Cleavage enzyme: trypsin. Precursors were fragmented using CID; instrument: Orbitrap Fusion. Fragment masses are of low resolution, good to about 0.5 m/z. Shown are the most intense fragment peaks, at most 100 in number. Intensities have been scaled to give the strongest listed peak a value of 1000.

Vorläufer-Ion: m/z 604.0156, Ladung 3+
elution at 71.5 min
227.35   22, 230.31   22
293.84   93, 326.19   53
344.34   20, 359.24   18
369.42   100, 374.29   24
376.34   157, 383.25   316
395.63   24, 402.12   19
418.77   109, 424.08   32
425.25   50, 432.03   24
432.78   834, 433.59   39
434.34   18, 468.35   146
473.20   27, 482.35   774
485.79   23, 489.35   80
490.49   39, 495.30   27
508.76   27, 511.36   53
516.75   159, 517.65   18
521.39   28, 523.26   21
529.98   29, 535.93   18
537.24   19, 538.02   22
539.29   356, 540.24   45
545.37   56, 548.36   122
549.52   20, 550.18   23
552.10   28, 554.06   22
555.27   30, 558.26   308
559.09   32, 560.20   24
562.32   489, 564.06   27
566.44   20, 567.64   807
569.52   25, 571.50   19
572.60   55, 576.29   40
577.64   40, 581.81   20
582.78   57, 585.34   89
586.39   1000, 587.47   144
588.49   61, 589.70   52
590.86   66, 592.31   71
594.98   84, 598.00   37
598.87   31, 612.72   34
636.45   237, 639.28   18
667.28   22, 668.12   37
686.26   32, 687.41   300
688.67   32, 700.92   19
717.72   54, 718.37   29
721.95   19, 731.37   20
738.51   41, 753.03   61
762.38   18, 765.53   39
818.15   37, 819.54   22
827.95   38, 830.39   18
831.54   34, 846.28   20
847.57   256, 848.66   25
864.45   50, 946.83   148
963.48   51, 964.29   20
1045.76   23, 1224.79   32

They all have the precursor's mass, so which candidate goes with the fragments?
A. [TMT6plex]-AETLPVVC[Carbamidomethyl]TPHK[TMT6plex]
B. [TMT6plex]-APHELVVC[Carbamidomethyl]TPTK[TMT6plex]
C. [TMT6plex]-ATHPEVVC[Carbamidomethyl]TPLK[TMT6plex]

C, sequence [TMT6plex]-ATHPEVVC[Carbamidomethyl]TPLK[TMT6plex]. The number of matched b and y ions is 3 for A, 4 for B and 24 for C.

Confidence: firm
Identified fragments: {"376.34": "y1", "489.35": "y2", "586.39": "y3", "293.84": "y3++", "687.41": "y4", "847.57": "y5", "1045.76": "y7", "539.29": "b3", "765.53": "b5", "383.25": "b5++", "864.45": "b6", "432.78": "b6++", "963.48": "b7", "482.35": "b7++", "562.32": "b8++", "1224.79": "b9", "374.29": "a2", "511.36": "a3", "636.45": "b4 or y9++", "540.24": "b3 13C", "587.47": "y3 13C", "848.66": "y5 13C", "964.29": "b7 13C"}